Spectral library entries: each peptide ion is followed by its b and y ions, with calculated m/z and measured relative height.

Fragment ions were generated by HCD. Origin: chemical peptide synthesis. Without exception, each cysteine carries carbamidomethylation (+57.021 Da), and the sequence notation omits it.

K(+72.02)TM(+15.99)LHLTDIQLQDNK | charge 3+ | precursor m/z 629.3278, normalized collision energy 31
147.113 398 y1
261.156 649 y2
302.171 203 b2
309.166 27 y5++
350.178 477 b5++
376.183 209 y3
406.720 197 b6++
429.738 69 y7++
449.206 72 b3
457.244 295 b7++
504.241 325 y4
514.758 999 b8++
562.291 33 b4
571.300 267 b9++
617.325 821 y5
699.349 360 b5
719.388 36 y12++
745.384 352 y6
792.906 51 y13++
812.433 55 b6
843.430 531 y14++
858.468 189 y7
913.481 104 b7
973.495 310 y8
1028.508 347 b8
1074.543 144 y9
1141.592 168 b9
1437.770 36 y12

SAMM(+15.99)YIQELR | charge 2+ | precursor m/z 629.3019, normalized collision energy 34
159.076 142 b2
175.119 999 y1
288.203 371 y2
290.117 171 b3
411.229 31 y6++
417.246 96 y3
437.152 87 b4
545.304 314 y4
658.388 394 y5
821.452 734 y6
968.487 154 y7
1099.527 50 y8

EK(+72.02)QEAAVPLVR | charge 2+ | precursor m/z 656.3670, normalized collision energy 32
175.119 999 y1
274.187 23 y2
330.166 238 b2
387.271 16 y3
458.225 124 b3
463.235 8 b8++
484.324 399 y4
583.393 120 y5
654.430 224 y6
725.467 239 y7
729.341 7 b6
854.509 326 y8
982.568 334 y9
1182.684 6 y10

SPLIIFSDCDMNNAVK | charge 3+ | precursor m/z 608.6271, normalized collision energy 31
147.113 999 y1
185.092 110 b2
246.181 258 y2
298.176 583 b3
317.218 114 y3
338.676 45 y6++
411.260 539 b4
431.261 84 y4
476.205 51 y8++
524.344 279 b5
545.304 254 y5
671.413 46 b6
676.345 254 y6
758.445 32 b7
791.372 203 y7
820.395 8 y14++
873.472 100 b8
951.402 154 y8
1033.502 22 b9
1066.429 32 y9
1148.529 23 b10
1153.461 10 y10

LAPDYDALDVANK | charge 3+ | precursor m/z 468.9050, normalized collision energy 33
147.113 482 y1
185.128 224 b2
261.156 499 y2
332.193 712 y3
397.208 57 b4
431.261 398 y4
546.288 999 y5
659.372 216 y6
675.298 117 b6
730.409 91 y7
746.336 145 b7
1008.500 59 y9
1123.527 79 y10

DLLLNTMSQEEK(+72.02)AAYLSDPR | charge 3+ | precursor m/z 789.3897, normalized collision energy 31
175.119 93 y1
229.118 271 b2
272.172 999 y2
342.202 203 b3
375.693 3 y6++
387.199 45 y3
446.730 3 y8++
455.286 50 b4
474.231 90 y4
569.329 21 b5
587.315 141 y5
670.377 16 b6
737.858 10 b12++
739.860 1 y12++
750.378 168 y6
773.377 2 b13++
801.417 10 b7
821.415 183 y7
888.450 7 b8
892.452 97 y8
899.420 15 y15++
990.485 2 b17++
1016.508 6 b9
1092.568 43 y9
1145.551 21 b10
1221.611 18 y10
1274.593 27 b11
1350.654 18 y11
1474.709 5 b12

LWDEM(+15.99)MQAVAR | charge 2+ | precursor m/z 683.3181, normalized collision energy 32
175.119 999 y1
246.156 320 y2
300.171 488 b2
338.184 256 y6++
345.224 138 y3
415.198 201 b3
416.262 240 y4
476.223 36 y8++
533.736 63 y9++
544.240 50 b4
544.320 149 y5
626.776 46 y10++
675.361 385 y6
691.276 25 b5
822.316 25 b6
822.396 290 y7
951.439 80 y8
1021.412 25 b8
1066.466 465 y9
1252.545 26 y10

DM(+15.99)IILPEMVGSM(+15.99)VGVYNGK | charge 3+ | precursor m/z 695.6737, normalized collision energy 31
147.113 309 y1
204.134 254 y2
263.070 656 b2
318.177 214 y3
319.169 60 y6++
368.703 108 y7++
376.154 609 b3
442.221 173 y8++
481.241 588 y4
489.238 999 b4
514.247 66 y10++
563.782 68 y11++
580.309 129 y5
602.322 542 b5
637.330 725 y6
736.399 569 y7
828.417 32 b7
959.458 235 b8
970.466 194 y9
1027.488 730 y10
1115.547 45 b10
1126.556 80 y11
1257.597 15 y12
1349.615 33 b12
1386.639 17 y13
1483.692 18 y14

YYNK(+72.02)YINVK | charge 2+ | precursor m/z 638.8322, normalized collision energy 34
147.113 315 y1
246.181 174 y2
327.134 262 b2
360.224 603 y3
418.747 38 y6++
441.177 91 b3
473.308 455 y4
475.769 40 y7++
636.372 694 y5
641.293 178 b4
804.356 25 b5
836.488 377 y6
950.531 999 y7
1113.594 208 y8